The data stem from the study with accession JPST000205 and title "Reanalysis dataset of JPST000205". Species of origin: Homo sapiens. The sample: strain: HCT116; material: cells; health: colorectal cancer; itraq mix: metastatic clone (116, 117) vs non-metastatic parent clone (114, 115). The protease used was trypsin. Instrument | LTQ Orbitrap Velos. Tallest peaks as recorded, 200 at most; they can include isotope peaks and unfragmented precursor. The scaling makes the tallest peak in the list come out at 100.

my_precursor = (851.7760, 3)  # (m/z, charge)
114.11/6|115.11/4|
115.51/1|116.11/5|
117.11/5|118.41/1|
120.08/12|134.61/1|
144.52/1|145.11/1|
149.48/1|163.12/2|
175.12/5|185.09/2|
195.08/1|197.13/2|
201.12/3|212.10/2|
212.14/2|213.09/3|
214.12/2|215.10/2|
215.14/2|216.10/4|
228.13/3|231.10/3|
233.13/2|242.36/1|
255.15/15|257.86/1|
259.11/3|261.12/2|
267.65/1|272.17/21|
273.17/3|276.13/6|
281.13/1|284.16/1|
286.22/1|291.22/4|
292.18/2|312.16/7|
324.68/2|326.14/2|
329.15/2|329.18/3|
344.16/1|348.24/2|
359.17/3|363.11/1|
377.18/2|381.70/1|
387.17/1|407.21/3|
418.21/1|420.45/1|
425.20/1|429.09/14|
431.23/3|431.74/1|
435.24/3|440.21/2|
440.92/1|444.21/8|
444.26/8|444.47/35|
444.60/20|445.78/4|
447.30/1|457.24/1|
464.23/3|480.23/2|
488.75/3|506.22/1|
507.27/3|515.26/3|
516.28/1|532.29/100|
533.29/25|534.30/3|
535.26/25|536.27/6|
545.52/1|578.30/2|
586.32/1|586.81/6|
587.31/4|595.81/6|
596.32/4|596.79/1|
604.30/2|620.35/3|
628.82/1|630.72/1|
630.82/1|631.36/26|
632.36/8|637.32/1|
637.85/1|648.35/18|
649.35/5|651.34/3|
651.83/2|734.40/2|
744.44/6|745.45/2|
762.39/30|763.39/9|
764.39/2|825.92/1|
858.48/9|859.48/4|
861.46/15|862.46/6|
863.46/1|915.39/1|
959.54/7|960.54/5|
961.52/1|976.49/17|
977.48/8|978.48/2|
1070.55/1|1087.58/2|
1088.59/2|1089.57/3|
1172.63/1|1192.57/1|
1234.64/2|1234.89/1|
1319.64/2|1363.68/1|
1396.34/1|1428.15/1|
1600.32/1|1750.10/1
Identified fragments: y1 = 175.12; y2 = 272.17; y3 = 435.24; y4 = 532.29; y5 = 631.36; y6 = 744.44; y7 = 858.48; y8 = 959.54; y9 = 1087.58; b1 = 292.18; b2 = 407.21; b3 = 464.23; b4 = 535.26; b5 = 648.35; b6 = 762.39; b7 = 861.46; b8 = 976.49; b9 = 1089.57; y2-NH3 = 255.15; y4-NH3 = 515.26; a4 = 507.27; a6 = 734.40; internal VP = 197.13; internal TE-H2O = 213.09; internal NV = 214.12; internal VD = 215.10; internal LT = 215.14; internal TN = 216.10; internal LN = 228.13; internal TE = 231.10; internal PY-CO = 233.13; internal PY = 261.12; internal FQ = 276.13; internal QTN-H2O = 326.14; internal NVD = 329.15; internal TNL = 329.18; internal QTN = 344.16; internal FQT-H2O = 359.17; internal FQT = 377.18; internal QTNL = 457.24; internal TEFQ = 506.22; Imm-F = 120.08; tag reporter = 114.11; tag reporter = 115.11; tag reporter = 116.11; tag reporter = 117.11; y2 iso1 = 273.17; y4 iso1 = 533.29; y4 iso2 = 534.30; b4 iso1 = 536.27; y5 iso1 = 632.36; b5 iso1 = 649.35; y6 iso1 = 745.45; b6 iso1 = 763.39; y7 iso1 = 859.48; b7 iso1 = 862.46; y8 iso1 = 960.54; b8 iso1 = 977.48; b8 iso2 = 978.48; y9 iso1 = 1088.59
What it could be:
1) (itraq4)-FDGALNVDLTEFQTNLVPYPR (very high, 99%)
Modified residues: an iTRAQ 4-plex tag on the N-terminus | Chemical formula: C114[13C]3H177N28[15N]O35 | Precursor mass error: +1.1 ppm | Precursor neutral mass: 2552.306 Da